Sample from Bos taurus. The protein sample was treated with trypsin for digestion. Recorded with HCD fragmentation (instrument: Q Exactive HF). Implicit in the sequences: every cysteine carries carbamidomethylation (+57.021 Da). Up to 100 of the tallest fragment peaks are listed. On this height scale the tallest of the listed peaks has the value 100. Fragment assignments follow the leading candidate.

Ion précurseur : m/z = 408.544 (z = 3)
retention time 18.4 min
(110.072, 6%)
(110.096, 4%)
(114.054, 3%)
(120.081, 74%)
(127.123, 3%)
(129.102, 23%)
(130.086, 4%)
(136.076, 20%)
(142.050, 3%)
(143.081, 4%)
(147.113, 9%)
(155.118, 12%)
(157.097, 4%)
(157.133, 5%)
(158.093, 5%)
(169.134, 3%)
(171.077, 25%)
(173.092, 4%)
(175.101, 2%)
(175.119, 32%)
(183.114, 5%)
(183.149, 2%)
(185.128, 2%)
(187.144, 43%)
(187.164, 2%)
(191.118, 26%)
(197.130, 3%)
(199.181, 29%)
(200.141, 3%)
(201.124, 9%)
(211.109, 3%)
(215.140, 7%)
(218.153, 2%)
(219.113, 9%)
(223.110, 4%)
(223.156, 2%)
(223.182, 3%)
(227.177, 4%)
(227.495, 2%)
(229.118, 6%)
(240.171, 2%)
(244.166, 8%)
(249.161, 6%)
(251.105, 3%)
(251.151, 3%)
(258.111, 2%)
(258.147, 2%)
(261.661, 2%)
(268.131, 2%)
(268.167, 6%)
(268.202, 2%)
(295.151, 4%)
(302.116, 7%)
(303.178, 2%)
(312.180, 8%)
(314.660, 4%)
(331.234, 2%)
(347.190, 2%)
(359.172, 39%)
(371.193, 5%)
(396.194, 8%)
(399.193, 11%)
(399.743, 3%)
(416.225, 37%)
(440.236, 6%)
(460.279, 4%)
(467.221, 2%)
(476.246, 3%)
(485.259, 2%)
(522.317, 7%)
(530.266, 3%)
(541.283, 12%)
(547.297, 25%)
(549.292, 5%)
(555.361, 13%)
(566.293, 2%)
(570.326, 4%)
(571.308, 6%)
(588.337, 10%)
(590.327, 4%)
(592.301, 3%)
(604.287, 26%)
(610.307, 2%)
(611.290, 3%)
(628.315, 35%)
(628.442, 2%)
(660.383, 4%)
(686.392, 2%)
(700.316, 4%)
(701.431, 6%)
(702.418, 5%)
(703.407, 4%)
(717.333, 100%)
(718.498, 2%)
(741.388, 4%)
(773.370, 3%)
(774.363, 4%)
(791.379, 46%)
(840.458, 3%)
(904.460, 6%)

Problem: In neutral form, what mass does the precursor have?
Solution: From (m/z − 1.00728) × 3 we get 1222.610 Da.

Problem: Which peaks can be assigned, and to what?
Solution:
- 175.119: y1
- 312.180: y2
- 440.236: y3
- 541.283: y4
- 628.315: y5
- 314.660: y5++
- 791.379: y6
- 396.194: y6++
- 904.460: y7
- 219.113: b2
- 158.093: y1-NH3
- 295.151: y2-NH3
- 610.307: y5-H2O
- 611.290: y5-NH3
- 773.370: y6-H2O
- 530.266: y9-NH3++
- 191.118: a2
- 110.072: Imm-H
- 120.081: Imm-F
- 136.076: Imm-Y

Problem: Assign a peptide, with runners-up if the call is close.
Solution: FATLYSTQHR
Estimated probability: 0.99
Alternatives: -

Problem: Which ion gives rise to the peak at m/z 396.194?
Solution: That's y6++ at m/z 396.194, in other words the last 6 residues (YSTQHR), charge 2+.

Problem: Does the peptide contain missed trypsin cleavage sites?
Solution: Missed cleavages: none.

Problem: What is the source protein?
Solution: ENDOD1 protein (ENDOD1, A7YY77), residues 65 to 74.

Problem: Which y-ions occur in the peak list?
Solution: y1, y2, y3, y4, y5, y6 and y7.